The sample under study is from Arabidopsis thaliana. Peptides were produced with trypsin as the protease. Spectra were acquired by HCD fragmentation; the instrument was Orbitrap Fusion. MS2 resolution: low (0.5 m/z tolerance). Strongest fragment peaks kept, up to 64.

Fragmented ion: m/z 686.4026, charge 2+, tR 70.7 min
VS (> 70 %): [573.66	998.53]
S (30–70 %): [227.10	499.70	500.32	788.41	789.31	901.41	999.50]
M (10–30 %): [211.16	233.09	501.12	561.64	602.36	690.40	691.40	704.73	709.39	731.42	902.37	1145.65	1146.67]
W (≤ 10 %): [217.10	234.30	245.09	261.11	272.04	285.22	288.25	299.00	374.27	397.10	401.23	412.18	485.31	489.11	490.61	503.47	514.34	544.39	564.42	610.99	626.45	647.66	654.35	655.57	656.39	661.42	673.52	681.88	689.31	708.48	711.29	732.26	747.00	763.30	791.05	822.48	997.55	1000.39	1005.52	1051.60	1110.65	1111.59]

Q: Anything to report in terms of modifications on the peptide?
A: No, nothing to report.

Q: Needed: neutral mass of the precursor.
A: With 1.00728 as the proton mass, (m/z − 1.00728) × 2 = 1370.791 Da.

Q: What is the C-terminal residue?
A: The residue is arginine (R).

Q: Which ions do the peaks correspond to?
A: {"288.25": "y2", "602.36": "y6", "731.42": "y7", "788.41": "y8", "901.41": "y9", "998.53": "y10", "499.70": "y10++", "1145.65": "y11", "573.66": "y11++", "227.10": "b2", "374.27": "b3", "412.18": "y4-H2O", "564.42": "y11-H2O++", "732.26": "y7 13C", "789.31": "y8 13C", "902.37": "y9 13C", "999.50": "y10 13C", "1146.67": "y11 13C"}

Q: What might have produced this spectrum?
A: LIFPLGETAAAIR
Chance of being right: 0.99
Runners-up: nothing close